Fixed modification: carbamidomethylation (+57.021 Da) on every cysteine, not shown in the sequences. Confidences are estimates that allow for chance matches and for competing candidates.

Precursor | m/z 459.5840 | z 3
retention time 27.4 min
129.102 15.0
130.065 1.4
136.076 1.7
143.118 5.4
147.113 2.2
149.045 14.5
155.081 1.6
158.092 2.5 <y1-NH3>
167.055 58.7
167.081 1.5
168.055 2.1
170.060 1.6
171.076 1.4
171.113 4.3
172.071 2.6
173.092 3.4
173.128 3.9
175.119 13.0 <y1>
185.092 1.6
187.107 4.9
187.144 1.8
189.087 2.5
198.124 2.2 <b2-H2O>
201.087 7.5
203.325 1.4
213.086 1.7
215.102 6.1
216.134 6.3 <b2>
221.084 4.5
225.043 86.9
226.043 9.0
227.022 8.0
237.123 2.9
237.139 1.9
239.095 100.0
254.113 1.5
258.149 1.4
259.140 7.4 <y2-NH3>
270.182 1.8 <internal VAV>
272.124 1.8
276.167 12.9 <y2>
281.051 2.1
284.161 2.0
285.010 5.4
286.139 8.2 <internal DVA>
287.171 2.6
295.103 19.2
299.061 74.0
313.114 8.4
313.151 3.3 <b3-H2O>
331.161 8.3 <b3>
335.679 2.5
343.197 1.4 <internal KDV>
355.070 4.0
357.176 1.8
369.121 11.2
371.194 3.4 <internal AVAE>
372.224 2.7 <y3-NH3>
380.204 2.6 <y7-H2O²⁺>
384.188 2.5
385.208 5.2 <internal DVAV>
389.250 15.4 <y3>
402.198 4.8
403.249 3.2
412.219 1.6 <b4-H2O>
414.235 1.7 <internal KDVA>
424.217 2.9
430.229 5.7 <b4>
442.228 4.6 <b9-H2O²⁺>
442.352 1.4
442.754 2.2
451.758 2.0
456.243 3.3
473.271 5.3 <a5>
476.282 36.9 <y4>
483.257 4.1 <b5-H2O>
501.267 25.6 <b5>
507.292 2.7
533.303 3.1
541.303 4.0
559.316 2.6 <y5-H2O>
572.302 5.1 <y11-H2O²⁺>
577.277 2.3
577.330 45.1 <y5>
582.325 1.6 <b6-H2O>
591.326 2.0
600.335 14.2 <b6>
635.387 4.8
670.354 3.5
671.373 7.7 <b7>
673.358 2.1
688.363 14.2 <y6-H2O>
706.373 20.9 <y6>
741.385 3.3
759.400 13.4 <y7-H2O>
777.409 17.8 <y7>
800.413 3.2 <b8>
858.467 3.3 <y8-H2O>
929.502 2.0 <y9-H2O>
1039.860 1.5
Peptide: SKDVAVAETSLTR
Certainty: 99%
Could also be: none in contention
Chemical formula: C57H101N17O22 | Mass error: -0.4 ppm | Matched intensity: 38% | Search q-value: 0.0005 | Observed mass: 1375.730 Da | Residues whose order the peaks leave open: S1-K2

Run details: Peptides were produced with trypsin as the protease. Instrument = Orbitrap Fusion.